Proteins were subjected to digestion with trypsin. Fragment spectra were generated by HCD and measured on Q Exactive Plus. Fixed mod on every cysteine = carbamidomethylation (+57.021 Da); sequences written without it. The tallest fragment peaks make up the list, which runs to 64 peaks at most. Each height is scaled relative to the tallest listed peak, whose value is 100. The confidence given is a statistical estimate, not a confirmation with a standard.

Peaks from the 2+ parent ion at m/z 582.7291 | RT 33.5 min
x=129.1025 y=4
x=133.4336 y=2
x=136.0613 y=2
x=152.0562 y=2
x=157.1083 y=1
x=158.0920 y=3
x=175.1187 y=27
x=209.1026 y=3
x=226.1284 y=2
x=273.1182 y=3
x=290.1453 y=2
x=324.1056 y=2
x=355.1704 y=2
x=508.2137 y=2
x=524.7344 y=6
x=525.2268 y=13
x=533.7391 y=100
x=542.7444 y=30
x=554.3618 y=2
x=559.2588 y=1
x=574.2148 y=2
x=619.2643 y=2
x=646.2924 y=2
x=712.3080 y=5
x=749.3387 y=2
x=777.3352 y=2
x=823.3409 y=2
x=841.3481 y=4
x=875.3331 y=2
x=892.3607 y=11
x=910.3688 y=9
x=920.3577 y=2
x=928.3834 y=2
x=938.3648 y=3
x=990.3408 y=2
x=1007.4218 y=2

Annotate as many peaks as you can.
533.7391 precursor-H3PO4^2 | 175.1187 y_1 | 892.3607 b_8-H3PO4 | 910.3688 y_8-H3PO4 | 712.3080 y_6 | 841.3481 y_7 | 273.1182 y_2-NH3 | 158.0920 y_1-NH3 | 646.2924 b_6-H3PO4 | 355.1704 b_3-H3PO4 | 777.3352 b_7-H3PO4 | 290.1453 y_2 | 508.2137 y_4 | 823.3409 y_7-H2O | 990.3408 b_8 | 226.1284 b_2-H3PO4 | 574.2148 precursor-NH3^2 | 324.1056 b_2 | 157.1083 y_1-H2O | 559.2588 b_5-H3PO4

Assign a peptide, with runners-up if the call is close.
1. RS(+79.97)EGFSMDR - very high, 99%

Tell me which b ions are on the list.
b2 and b8.

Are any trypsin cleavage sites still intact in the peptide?
1; cleavage was missed after R1.

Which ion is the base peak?
The peak at m/z 533.7391 is precursor-H3PO4^2: the whole peptide after loss of phosphoric acid.

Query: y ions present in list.
y1, y2, y4, y6 and y7.